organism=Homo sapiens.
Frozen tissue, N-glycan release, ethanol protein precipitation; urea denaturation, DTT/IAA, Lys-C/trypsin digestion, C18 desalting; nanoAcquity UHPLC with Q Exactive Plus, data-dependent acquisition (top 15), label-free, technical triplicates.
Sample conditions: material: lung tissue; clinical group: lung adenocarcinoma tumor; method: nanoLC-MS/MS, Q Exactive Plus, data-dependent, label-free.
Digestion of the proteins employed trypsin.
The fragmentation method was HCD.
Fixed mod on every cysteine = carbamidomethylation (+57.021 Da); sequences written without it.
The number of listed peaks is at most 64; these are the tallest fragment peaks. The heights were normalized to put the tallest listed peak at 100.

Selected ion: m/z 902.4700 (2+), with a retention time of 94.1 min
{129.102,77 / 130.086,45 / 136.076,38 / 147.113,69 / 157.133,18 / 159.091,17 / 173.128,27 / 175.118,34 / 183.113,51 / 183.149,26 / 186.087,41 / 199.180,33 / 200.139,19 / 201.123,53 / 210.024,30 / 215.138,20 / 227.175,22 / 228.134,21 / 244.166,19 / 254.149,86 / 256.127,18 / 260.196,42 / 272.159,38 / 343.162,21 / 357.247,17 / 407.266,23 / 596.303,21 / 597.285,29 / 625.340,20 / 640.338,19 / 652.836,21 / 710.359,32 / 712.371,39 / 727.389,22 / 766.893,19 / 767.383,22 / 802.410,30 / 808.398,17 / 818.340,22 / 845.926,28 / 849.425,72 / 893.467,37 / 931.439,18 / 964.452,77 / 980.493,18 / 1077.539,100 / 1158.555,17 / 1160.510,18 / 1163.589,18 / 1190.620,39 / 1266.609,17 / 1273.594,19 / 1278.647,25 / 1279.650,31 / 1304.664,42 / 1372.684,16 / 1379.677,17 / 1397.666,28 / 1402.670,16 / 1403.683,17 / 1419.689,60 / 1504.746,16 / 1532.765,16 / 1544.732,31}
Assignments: 147.113 [y1+ +K]; 260.196 [y2+ +L]; 407.266 [y3+ +F]; 625.340 [y5+ +SM]; 712.371 [y6+ +S]; 849.425 [y7+ +H]; 964.452 [y8+ +N(deam)]; 1077.539 [y9+ +L]; 1190.620 [y10+ +L]; 1304.664 [y11+ +N]; 652.836 [y11++]; 1419.689 [y12+ +D]; 710.359 [y12++]; 1532.765 [y13+ +L]; 766.893 [y13++]; 802.410 [y14++ +A]; 845.926 [y15++ +S]; 201.123 [b2+ +LS]; 272.159 [b3+ +A]; 727.389 [b7+]; 1397.666 [b13+]; 1544.732 [b14+ +F]; 129.102 [y1-H2O+]; 130.086 [y1-NH3+]; 1402.670 [y12-NH3+]; 183.113 [b2-H2O+]; 254.149 [b3-H2O+]; 596.303 [b6-H2O+]; 597.285 [b6-NH3+]; 1379.677 [b13-H2O+]; 173.128 [a2+]; 244.166 [a3+]; 893.467 [precursor-H2O++]; 199.180 [int LL-CO]; 200.139 [int NL-CO]; 227.175 [int LL]; 228.134 [int NL]; 343.162 [int LDN]; 1403.683 [y12-NH3+ iso1]
Best hit: LSALDNLLN(deam)HSSMFLK (99%)
Elemental formula: C80H130N20O25S
Calculated mass: 1802.9237 Da
Organism: Homo sapiens
Measured neutral mass: 1802.925 Da